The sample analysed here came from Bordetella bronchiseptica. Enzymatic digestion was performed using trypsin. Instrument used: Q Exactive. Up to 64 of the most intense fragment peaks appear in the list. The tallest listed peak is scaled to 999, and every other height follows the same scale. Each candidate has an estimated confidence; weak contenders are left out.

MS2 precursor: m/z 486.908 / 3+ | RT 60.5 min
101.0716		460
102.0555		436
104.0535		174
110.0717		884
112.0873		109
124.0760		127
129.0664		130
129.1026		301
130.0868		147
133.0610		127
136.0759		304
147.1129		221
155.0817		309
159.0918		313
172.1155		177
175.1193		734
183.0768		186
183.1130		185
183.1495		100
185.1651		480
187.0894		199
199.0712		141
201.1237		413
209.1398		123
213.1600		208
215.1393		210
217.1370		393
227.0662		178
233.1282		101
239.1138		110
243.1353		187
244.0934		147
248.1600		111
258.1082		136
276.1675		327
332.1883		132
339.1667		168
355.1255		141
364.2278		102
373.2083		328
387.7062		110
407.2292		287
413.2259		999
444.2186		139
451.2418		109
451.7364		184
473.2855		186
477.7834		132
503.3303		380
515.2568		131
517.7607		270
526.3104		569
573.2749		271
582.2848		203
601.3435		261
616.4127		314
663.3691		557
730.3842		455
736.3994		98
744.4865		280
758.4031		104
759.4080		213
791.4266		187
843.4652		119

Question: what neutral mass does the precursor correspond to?
Computed: 1457.702 Da. Method: (m/z − 1.00728) × 3.

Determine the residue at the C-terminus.
R, that is, arginine.

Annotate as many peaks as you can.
[(175.12, "y1"), (276.17, "y2"), (413.23, "y3"), (526.31, "y4"), (663.37, "y5"), (332.19, "y5++"), (791.43, "y6"), (517.76, "y8++"), (582.28, "y9++"), (183.08, "b2"), (387.71, "y6-NH3++"), (451.24, "y7-H2O++"), (451.74, "y7-NH3++"), (573.27, "y9-H2O++"), (155.08, "a2"), (101.07, "Q immonium"), (102.06, "E immonium"), (110.07, "H immonium"), (112.09, "R-NH3 immonium")]

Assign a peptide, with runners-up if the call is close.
{"(pyro)-QALEDQQHIHTR": "99%"}

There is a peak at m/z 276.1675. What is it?
For m/z 276.1675, the assignment is y2: the last 2 residues (TR), charge 1+.

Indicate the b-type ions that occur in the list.
b2.

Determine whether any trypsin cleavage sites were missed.
No.